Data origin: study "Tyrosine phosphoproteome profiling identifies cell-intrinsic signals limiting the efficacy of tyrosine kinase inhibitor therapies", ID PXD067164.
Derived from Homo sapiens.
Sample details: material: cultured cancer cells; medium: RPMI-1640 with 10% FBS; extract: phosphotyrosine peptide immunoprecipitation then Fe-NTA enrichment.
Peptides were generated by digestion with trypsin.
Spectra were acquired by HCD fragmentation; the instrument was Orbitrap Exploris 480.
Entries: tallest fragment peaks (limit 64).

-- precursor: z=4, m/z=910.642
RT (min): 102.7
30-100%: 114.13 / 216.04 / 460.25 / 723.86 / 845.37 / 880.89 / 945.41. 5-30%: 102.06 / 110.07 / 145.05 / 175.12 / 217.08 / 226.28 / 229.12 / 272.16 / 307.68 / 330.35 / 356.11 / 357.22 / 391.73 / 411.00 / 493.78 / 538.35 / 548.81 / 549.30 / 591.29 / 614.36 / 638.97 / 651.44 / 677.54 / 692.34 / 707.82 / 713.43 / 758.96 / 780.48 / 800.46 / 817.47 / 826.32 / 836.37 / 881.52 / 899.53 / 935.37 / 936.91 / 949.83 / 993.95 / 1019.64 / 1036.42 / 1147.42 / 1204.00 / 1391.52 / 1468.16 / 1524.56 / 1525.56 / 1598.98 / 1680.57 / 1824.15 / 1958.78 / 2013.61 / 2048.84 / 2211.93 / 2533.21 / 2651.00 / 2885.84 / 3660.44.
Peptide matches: {"(tmtpro)-THAVSVSETDDY(ph)AEIIDEEDTY(ph)TMPSTR": "99%"}
Modifications: a TMTpro tag on the N-terminus, phosphorylation on Y12 and phosphorylation on Y22
Molecular formula: C141[13C]7H230N34[15N]2O64P2S
Monoisotopic mass: 3638.5221 Da
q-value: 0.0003
Protein: Focal adhesion kinase 1 (PTK2, Q05397)
Measured neutral mass: 3638.539 Da
Residues whose order the peaks leave open: T1-H2, E8-D11, D17-D20, P25-T27
Peak assignments:
102.06 → Imm-E
110.07 → Imm-H
175.12 → y1
216.04 → Imm-Y(ph)
217.08 → internal SE
229.12 → internal ID
272.16 → b2^2+
307.68 → b3^2+
357.22 → b4^2+
391.73 → b5-H2O^2+
460.25 → y4
493.78 → b7^2+
549.30 → b8-H2O^2+
591.29 → y5
614.36 → b3
692.34 → y6
713.43 → b4
723.86 → b11^2+
800.46 → b5
836.37 → b12-H2O^2+
845.37 → b12^2+
880.89 → b13^2+
881.52 → b6-H2O
899.53 → b6
935.37 → y7
945.41 → b14^2+
1036.42 → y8
1391.52 → y11-H2O
1524.56 → y12
1525.56 → y12 iso1